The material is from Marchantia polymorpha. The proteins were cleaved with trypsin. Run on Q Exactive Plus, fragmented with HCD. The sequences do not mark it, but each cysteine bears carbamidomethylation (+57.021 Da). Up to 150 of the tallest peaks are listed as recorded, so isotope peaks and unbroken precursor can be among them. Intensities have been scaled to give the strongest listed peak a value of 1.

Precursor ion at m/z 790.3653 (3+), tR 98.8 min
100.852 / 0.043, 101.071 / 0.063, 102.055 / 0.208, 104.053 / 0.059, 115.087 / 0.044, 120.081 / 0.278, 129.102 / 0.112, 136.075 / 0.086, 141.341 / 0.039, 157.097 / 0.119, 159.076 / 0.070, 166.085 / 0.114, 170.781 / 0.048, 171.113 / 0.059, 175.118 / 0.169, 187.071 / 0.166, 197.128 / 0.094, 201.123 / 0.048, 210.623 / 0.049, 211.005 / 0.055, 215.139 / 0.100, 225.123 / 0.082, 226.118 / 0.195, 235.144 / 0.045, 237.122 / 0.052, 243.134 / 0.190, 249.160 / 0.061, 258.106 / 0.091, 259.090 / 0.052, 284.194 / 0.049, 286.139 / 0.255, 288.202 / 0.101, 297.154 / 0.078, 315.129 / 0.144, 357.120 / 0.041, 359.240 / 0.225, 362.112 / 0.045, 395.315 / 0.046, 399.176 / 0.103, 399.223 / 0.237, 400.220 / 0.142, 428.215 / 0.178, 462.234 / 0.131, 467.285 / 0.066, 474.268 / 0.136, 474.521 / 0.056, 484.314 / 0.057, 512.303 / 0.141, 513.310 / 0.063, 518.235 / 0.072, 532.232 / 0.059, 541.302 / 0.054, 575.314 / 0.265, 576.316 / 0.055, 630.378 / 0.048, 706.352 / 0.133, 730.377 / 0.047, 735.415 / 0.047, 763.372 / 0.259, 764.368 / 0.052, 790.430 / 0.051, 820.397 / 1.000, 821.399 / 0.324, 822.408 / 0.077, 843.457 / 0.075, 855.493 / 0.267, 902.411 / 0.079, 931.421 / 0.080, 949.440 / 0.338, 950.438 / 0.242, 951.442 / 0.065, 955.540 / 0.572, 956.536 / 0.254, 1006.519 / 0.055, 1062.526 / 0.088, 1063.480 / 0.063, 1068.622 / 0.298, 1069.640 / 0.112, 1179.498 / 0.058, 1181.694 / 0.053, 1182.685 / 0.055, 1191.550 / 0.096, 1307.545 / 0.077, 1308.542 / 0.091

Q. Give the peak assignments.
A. 820.397 = y8; 949.440 = y9; 821.399 = y8 13C; 120.081 = F immonium; 575.314 = y5; 763.372 = y7; 950.438 = y9 13C; 359.240 = y3; 102.055 = E immonium; 243.134 = internal EL; 428.215 = b5; 175.118 = y1; 187.071 = b2; 315.129 = b4; 400.220 = a5; 474.268 = y4; 706.352 = y6; 288.202 = y2; 215.139 = internal EL-CO; 1191.550 = y11; 1308.542 = b12 13C; 258.106 = b3; 1062.526 = y10; 225.123 = internal EL-H2O; 931.421 = y9-H2O; 902.411 = b9; 822.408 = y8 13C2; 1307.545 = b12; 159.076 = a2; 951.442 = y9 13C2; 104.053 = M immonium; 171.113 = internal GL; 576.316 = y5 13C; 541.302 = b6; 259.090 = internal EE; 284.194 = internal GLL; 362.112 = internal CNS

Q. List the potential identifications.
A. DAAGLLCNSFEELEGGMTDALR
Reliability: 0.99
Probable co-eluting peptide: GVELILPIDILAADK [z=2] - 157.097 = b2; 286.139 = b3; 399.223 = b4; 630.378 = y6; 955.540 = y9; 1068.622 = y10